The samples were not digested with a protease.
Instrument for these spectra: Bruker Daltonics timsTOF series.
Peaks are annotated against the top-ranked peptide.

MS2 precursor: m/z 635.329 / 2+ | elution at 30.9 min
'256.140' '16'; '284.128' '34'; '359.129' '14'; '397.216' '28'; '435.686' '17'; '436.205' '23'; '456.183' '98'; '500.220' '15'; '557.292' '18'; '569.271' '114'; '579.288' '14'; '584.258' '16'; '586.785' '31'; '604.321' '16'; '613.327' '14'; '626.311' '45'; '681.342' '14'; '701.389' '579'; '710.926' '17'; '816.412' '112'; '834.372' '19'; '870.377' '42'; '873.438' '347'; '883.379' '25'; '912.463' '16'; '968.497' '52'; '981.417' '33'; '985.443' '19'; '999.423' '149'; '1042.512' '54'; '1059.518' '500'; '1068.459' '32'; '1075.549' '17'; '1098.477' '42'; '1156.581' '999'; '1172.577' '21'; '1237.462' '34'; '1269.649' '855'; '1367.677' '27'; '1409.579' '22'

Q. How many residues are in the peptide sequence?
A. Residues: 11.

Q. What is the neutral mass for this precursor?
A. Using (m/z − 1.00728) × 2, the mass is 1268.643 Da.

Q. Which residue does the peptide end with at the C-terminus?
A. Arginine, i.e. R.

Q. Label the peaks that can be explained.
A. 359.129: int(WGD) | 397.216: b3 | 456.183: int(PWGD) | 569.271: b5 | 604.321: y5 | 626.311: prec-H2O²⁺ | 701.389: y6 | 816.412: y7 | 873.438: y8 | 1042.512: y9-NH3 | 1059.518: y9 | 1156.581: y10 | 1269.649: prec

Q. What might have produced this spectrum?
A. {"LPWGDPSQITR": "99%"}

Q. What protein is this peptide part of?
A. E3 ubiquitin-protein ligase RNF138 (RNF138, Q8WVD3), residues 195 to 205.